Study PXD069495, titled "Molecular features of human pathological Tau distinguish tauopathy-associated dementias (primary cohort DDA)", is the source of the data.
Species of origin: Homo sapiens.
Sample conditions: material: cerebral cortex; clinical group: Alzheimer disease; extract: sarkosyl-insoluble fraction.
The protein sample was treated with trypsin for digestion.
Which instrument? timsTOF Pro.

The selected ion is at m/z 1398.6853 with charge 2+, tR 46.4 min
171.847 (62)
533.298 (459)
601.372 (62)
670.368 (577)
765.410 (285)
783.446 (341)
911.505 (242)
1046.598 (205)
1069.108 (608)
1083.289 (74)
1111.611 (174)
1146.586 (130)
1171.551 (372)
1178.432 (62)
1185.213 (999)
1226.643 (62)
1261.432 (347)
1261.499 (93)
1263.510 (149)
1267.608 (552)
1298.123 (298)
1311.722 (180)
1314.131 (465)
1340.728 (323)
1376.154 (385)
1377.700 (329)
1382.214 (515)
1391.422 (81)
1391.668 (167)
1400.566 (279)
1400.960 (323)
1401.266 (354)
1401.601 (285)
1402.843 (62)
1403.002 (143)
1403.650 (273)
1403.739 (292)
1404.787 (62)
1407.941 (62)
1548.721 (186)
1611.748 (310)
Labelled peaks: {"y5": 533.298, "y6 +H": 670.368, "y7 +I": 783.446, "y8 +Q": 911.505, "y10 +TV": 1111.611, "y11 +D": 1226.643, "b10": 1171.551}
ID: VAQLEAQC[Propionamide]QEPC[Propionamide]KDTVQIHDITGK
Estimated probability: 90%
Modified residues: propionamide on C8 and propionamide on C12 | Matched intensity: 20% | Observed mass: 2795.356 Da